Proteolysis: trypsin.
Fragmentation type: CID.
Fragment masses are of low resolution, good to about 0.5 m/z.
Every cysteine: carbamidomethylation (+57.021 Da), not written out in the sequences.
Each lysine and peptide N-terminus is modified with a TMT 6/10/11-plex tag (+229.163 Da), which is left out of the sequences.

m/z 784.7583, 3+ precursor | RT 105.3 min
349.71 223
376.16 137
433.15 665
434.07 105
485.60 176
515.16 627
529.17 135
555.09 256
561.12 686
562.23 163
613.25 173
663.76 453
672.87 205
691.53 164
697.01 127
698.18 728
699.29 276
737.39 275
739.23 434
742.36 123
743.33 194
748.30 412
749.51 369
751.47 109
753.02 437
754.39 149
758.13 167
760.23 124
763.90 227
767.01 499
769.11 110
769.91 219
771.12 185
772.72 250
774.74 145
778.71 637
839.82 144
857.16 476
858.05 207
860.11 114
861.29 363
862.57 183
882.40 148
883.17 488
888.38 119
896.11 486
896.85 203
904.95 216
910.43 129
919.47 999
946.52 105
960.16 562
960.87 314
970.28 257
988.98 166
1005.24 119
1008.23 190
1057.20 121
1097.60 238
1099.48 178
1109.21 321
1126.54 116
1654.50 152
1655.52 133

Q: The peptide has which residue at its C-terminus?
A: Lysine, symbol K.

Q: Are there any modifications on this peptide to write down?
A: No, none.

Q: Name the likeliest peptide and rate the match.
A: LGDLGGDISSVTFYHQGK
Probability: 99%

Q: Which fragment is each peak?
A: 349.71 [y_4++], 376.16 [y_1+], 433.15 [y_2+], 434.07 [y_2+ isotope], 515.16 [b_3+], 529.17 [b_9++], 555.09 [y_7++], 561.12 [y_3+], 562.23 [y_3+ isotope], 613.25 [b_11-H2O++ or y_15+++], 663.76 [b_12-H2O++], 672.87 [b_12++], 691.53 [y_10++], 698.18 [y_4+], 699.29 [y_4+ isotope], 737.39 [b_13-H2O++], 742.36 [b_6+], 748.30 [y_11++], 778.71 [p-H2O+++], 857.16 [b_7+], 858.05 [b_7+ isotope], 861.29 [y_5+], 862.57 [y_14++], 896.11 [b_15++], 910.43 [y_15-H2O++], 919.47 [y_15++], 960.16 [b_16++], 970.28 [b_8+], 988.98 [b_17++], 1005.24 [y_17++], 1008.23 [y_6+], 1057.20 [b_9+], 1109.21 [y_7+], 1654.50 [b_14+], 1655.52 [b_14+ isotope]

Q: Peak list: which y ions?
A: y1, y2, y3, y4, y5, y6, y7, y10, y11, y14, y15 and y17.

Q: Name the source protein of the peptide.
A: Disintegrin and metalloproteinase domain-containing protein 11 (Adam11, Q9R1V4), residues 616 to 633.